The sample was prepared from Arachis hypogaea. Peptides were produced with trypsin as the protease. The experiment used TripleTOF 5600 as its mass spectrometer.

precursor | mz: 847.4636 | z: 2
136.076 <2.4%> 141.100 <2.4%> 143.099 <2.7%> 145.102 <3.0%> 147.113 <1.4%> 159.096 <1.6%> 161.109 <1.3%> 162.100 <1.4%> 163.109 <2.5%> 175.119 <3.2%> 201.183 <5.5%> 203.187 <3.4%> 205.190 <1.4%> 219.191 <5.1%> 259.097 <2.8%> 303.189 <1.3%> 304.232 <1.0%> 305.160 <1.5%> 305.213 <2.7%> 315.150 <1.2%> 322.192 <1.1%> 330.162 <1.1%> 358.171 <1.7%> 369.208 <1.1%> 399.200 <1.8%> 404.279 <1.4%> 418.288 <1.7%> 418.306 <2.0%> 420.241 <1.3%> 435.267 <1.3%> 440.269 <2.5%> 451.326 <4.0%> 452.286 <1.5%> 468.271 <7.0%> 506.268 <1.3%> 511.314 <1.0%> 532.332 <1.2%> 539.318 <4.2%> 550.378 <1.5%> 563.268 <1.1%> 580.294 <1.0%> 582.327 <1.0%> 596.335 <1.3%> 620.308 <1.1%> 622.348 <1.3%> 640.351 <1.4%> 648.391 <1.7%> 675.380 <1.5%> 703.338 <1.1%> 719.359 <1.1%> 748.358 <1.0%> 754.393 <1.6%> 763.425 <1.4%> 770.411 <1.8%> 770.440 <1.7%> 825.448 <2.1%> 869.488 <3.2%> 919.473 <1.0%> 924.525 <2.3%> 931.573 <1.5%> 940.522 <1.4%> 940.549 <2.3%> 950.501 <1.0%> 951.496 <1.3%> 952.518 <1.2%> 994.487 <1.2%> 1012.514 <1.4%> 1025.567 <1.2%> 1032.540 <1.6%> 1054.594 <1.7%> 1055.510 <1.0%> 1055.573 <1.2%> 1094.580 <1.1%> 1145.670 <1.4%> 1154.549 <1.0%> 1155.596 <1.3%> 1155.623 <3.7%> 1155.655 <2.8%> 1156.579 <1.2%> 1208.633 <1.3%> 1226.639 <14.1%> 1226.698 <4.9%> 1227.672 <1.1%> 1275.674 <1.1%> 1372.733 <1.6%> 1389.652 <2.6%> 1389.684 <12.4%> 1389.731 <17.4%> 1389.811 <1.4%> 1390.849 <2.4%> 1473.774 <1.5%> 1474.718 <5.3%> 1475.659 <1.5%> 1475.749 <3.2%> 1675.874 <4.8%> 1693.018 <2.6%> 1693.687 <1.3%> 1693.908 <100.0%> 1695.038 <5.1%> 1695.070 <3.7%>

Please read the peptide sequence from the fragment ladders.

The 2+ precursor ion, m/z 847.4636, has neutral mass 1692.913 Da.

Here is the y series, read from the C-terminus and starting from water plus a proton (19.018):
y1 175.119: +156.101 = R
y2 322.192: +147.073 = F
y3 435.267: +113.075 = L/I
y? 770.411: +335.144 = a gap that this step does not resolve
y? 869.488: +99.077 = V
y? 940.522: +71.034 = A
y? 1155.623: +215.101 = a gap (could be N + T, or Q + S, in either order)
Spacing between the final y ion and MH+: 538.30 = a gap (could be A + Y, or F + S, after taking off the terminal +304.21, in either order)

For the b series, read from the N-terminus and start from a proton (1.007):
b1 468.271: +467.264 = Y with the terminal +304.21
b2 539.318: +71.047 = A
b3 640.351: +101.033 = T
b4 754.393: +114.042 = N
b5 825.448: +71.055 = A
b6 924.525: +99.077 = V
b7 1025.567: +101.042 = T
b? 1372.733: +347.166 = a gap that this step does not resolve
MH+ - H2O - last b ion: 303.18 = a gap (could be F + R, in either order)

b 1025.567 plus y 435.267 differs from the neutral mass plus two protons by 234.09 = a gap (could be A + Y, or F + S, or H + P, in either order)

Partial sequence: [+304.2054]-YATNAVT(234.09 Da)LFR. I and L are not distinguished.

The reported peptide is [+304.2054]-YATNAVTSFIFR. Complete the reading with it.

- SF: calculated 234.100, observed 234.09
Peptide mass: 1692.914 Da (calculated).

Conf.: 0.99
Assigned peaks: 136.076 (imm(Y)) | 175.119 (y1+) | 305.160 (y2-NH3+) | 305.213 (tag ion) | 322.192 (y2+) | 435.267 (y3+) | 468.271 (b1+) | 511.314 (a2+) | 539.318 (b2+) | 622.348 (b3-H2O+) | 640.351 (b3+) | 754.393 (b4+) | 770.411 (y6+) | 825.448 (b5+) | 869.488 (y7+) | 924.525 (b6+) | 940.522 (y8+) | 1025.567 (b7+) | 1094.580 (b8-H2O+) | 1155.623 (y10+) | 1208.633 (y11-H2O+) | 1226.639 (y11+) | 1372.733 (b10+) | 1693.908 (p+)